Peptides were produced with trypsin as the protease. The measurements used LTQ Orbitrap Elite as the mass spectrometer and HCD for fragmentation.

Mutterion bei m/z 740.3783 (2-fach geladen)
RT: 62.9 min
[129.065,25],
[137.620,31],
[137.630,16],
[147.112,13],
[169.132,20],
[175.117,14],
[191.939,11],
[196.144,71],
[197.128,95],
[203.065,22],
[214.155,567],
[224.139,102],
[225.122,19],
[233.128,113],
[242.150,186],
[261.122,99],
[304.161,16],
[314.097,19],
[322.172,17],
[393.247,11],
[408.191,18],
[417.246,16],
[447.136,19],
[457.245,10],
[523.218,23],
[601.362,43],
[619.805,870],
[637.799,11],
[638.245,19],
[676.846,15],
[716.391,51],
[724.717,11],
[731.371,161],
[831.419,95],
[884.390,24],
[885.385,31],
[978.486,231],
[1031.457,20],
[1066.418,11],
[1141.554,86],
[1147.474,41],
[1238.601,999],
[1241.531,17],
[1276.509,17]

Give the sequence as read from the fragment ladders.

Since the precursor at m/z 740.3783 has charge 2+, its neutral mass is 1478.742 Da.

In the y series, reading runs from the C-terminus and begins at water plus a proton (19.018):
y1 175.117: +156.099 = R
y2 304.161: +129.044 = E
y3 417.246: +113.085 = L/I
y5 601.362: +184.116 = possibly A + L/I
y6 716.391: +115.029 = D
y7 831.419: +115.028 = D
y8 978.486: +147.067 = F
y9 1141.554: +163.068 = Y
y10 1238.601: +97.047 = P
Last y ion to MH+: 241.15 = possibly L/I + Q

That gives <gap 241.15>PYFDD<gap 184.116>LER; these steps do not settle the rest. Read L as L or I.

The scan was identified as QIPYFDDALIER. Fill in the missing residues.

- QI: calculated 241.143, observed 241.15
- AL: calculated 184.121, observed 184.116
Whole peptide: calculated 1478.741 Da, measured 1478.742.

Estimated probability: 99%
Peak annotations:
y(10): 1238.601
y(10)++: 619.805
a(2): 214.155
y(8): 978.486
b(2): 242.150
prec-H2O++: 731.371
int PY-CO: 233.128
b(2)-H2O: 224.139
int PY: 261.122
y(7): 831.419
y(9): 1141.554
y(6): 716.391
y(5): 601.362
int PYFD: 523.218
int PYFDD: 638.245
b(2)-NH3: 225.122
int PYF: 408.191
b(3)-NH3: 322.172
y(2): 304.161
y(3): 417.246
y(1): 175.117